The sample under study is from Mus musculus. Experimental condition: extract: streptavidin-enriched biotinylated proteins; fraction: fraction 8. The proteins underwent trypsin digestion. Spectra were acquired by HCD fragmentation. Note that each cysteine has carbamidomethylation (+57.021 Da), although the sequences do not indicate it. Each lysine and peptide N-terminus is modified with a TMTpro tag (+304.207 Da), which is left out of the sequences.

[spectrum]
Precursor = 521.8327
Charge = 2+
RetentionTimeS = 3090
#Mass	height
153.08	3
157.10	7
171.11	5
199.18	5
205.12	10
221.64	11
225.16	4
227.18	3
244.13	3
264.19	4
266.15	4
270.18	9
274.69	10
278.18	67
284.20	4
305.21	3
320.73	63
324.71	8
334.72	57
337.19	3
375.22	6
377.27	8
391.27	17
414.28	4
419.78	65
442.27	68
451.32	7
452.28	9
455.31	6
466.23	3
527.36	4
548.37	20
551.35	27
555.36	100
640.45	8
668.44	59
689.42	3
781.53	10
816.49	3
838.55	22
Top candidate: HLIIGVS 65%; else HLILGVS 25%
Measured neutral mass: 1041.651 Da
Annotation (best match): 157.10 -> int GV; 171.11 -> int IG; 199.18 -> int LI-CO; 205.12 -> y2; 227.18 -> int LI; 244.13 -> y3-H2O; 270.18 -> int IGV; 284.20 -> int IIG; 305.21 -> intact tag; 375.22 -> y4; 391.27 -> b4++; 414.28 -> a1; 419.78 -> b5++; 442.27 -> b1; 527.36 -> a2; 555.36 -> b2; 640.45 -> a3; 668.44 -> b3; 781.53 -> b4; 838.55 -> b5